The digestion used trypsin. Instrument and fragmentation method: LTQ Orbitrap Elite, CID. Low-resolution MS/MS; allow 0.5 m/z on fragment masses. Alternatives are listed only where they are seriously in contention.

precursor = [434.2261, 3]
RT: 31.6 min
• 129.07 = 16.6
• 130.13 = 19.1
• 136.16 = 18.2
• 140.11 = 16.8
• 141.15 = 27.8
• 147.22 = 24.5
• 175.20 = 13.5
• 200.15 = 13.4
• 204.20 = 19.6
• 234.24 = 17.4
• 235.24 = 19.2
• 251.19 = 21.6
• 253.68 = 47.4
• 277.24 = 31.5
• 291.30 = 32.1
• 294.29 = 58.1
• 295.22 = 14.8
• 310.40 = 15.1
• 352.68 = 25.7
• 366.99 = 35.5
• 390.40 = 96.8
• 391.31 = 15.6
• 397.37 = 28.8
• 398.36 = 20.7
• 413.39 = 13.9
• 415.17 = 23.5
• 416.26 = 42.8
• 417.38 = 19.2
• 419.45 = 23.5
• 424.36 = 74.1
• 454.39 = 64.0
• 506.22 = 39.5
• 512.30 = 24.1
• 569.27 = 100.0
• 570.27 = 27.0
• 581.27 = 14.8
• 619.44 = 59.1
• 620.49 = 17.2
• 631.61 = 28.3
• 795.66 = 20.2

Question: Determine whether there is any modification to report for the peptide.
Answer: Yes, it carries oxidation on M2.

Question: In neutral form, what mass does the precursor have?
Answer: The value is 1299.656 Da, the product of (m/z − 1.00728) and 3.

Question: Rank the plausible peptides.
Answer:
1. EM(ox)KTGGKYVSGK [95%]

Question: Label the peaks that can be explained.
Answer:
* 147.22 = y1
* 204.20 = y2
* 291.30 = y3
* 390.40 = y4
* 795.66 = y8
* 277.24 = b2
* 253.68 = b4^2
* 366.99 = b10^3
* 506.22 = b9^2 or b4
* 136.16 = imm Y
* 391.31 = y4+i

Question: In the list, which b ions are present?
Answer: b2, b4 and b10.